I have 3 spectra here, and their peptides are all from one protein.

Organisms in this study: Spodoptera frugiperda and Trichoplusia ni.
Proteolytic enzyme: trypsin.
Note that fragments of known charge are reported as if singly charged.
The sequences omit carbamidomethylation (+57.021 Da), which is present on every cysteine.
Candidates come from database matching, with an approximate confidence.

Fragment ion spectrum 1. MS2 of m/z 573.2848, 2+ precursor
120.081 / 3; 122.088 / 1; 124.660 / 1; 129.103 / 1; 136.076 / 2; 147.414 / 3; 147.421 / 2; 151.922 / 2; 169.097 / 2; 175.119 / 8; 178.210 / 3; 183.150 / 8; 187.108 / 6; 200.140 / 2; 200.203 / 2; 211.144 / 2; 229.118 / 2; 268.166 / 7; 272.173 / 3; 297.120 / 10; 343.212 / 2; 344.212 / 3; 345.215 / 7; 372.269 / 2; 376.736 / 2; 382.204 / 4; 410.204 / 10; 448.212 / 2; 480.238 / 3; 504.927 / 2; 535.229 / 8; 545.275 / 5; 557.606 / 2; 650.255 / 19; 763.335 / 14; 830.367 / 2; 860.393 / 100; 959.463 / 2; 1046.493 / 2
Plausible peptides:
1) VSVPIDMNDR (99%)
Interpreted peaks:
m/z 169.097: b2-H2O
m/z 175.119: y1
m/z 183.150: int PI-CO
m/z 187.108: b2
m/z 211.144: int PI
m/z 229.118: int ID
m/z 268.166: b3-H2O
m/z 480.238: y8^2
m/z 535.229: y4
m/z 650.255: y5
m/z 763.335: y6
m/z 860.393: y7
m/z 959.463: y8
m/z 1046.493: y9

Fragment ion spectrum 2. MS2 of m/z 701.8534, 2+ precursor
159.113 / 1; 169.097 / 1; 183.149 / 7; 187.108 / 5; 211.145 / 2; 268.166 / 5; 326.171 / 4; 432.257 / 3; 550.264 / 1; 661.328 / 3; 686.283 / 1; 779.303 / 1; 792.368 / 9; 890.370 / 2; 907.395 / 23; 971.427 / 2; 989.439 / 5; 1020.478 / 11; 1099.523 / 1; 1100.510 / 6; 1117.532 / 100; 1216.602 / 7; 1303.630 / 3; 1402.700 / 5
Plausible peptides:
1) VSVPIDMNDREK (99%)
Interpreted peaks:
m/z 159.113: a2
m/z 169.097: b2-H2O
m/z 183.149: int PI-CO
m/z 187.108: b2
m/z 211.145: int PI
m/z 268.166: b3-H2O
m/z 326.171: int PID
m/z 432.257: y3
m/z 550.264: y9-H2O^2
m/z 661.328: y5
m/z 686.283: int PIDMND
m/z 792.368: y6
m/z 890.370: y7-NH3
m/z 907.395: y7
m/z 1020.478: y8
m/z 1099.523: y9-H2O
m/z 1100.510: y9-NH3
m/z 1117.532: y9
m/z 1216.602: y10
m/z 1303.630: y11
m/z 1402.700: parent

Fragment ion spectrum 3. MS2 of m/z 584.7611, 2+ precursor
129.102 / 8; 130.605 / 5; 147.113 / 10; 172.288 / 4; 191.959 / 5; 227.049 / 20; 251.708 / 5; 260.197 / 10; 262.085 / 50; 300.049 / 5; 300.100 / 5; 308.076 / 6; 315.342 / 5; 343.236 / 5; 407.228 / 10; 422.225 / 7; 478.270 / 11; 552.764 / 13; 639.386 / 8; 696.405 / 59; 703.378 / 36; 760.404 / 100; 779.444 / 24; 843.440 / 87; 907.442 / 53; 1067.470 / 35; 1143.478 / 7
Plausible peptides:
1) TCM[Oxidation]GPQAM[Oxidation]LK (99%)
Interpreted peaks:
m/z 129.102: y1-H2O
m/z 147.113: y1
m/z 260.197: y2
m/z 262.085: b2
m/z 308.076: int CM[Oxidation]
m/z 343.236: y3-CH4SO
m/z 407.228: y3
m/z 478.270: y4
m/z 552.764: parent-CH4SO^2
m/z 639.386: y6-CH4SO
m/z 696.405: y7-CH4SO
m/z 703.378: y6
m/z 760.404: y7
m/z 843.440: y8-CH4SO
m/z 907.442: y8
m/z 1067.470: y9

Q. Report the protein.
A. T-complex protein 1 subunit gamma (LOC113503333, A0A7E5WJN2, Trichoplusia ni).

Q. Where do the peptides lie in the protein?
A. TCMGPQAMLK (40-49), VSVPIDMNDR (142-151), VSVPIDMNDREK (142-153).

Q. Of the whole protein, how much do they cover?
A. In residues: 22 of 541, or 4%.